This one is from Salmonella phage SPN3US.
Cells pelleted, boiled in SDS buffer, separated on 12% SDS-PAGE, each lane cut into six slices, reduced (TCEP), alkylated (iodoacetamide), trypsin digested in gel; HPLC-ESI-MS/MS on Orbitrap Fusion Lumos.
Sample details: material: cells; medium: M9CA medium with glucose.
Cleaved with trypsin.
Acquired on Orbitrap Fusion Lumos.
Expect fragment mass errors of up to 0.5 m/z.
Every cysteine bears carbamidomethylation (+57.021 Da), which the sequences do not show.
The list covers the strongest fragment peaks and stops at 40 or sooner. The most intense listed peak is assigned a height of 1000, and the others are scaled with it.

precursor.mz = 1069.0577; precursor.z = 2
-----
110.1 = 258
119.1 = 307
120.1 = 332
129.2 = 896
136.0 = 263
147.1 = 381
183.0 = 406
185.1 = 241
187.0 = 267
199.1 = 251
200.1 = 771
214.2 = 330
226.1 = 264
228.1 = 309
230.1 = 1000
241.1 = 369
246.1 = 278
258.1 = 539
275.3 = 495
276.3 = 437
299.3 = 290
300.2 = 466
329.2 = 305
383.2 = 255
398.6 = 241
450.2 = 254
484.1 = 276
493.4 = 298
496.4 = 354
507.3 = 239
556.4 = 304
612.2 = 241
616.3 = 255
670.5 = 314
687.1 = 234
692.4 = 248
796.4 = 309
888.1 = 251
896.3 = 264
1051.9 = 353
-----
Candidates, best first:
  TRPAIGTVLNQGDYDNFKK - 60%
Labelled peaks:
230.1,a2
258.1,b2
275.3,y2
147.1,y1
241.1,b2-NH3
120.1,imm(F)
796.4,b8
136.0,imm(Y)